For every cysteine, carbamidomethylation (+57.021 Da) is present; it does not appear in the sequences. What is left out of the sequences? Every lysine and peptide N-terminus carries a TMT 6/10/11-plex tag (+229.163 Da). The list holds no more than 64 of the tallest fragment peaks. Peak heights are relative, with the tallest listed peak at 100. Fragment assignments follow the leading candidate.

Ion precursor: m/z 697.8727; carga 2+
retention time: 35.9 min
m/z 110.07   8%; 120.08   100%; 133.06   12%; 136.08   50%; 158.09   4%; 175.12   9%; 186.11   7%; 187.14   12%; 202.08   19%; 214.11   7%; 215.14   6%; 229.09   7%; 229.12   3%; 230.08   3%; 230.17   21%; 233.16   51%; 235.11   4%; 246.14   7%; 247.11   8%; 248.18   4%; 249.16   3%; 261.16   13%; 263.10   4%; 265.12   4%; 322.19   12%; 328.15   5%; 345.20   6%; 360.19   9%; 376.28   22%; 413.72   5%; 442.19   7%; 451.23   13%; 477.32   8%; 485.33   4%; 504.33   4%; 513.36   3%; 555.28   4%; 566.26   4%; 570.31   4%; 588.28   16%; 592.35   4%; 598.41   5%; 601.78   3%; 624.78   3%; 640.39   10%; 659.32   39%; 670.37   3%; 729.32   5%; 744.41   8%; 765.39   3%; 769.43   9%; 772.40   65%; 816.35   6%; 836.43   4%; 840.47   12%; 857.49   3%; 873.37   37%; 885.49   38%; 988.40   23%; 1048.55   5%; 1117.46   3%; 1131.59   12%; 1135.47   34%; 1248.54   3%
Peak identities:
y1 133.06
y2 246.14
b1 345.20
b3 588.28
b4 659.32
b5 772.40
b6 885.49
b7 1048.55
y2-NH3 229.12
b8-H2O 1131.59
a5 744.41
a6 857.49
imm(Y) 136.08
intact tag 230.17
Best match: DQDAILYTLN
ID confidence: 99%
Elemental formula: C59[13C]4H100N13[15N]O21
Calculated monoisotopic mass: 1393.7292 Da
Explained intensity: 34%
Precursor neutral mass: 1393.731 Da
Peptide ends: one end was not made by the enzyme
Residues the ladder does not order: Q2-D3

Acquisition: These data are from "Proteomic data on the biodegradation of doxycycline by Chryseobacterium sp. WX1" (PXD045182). The sample derives from Chryseobacterium sp. P567. Recorded for this sample: strain: WX1; material: cells; time: 24 h; medium: doxycycline degradation medium. The digest was prepared with trypsin. Setup: Orbitrap Exploris 480, HCD.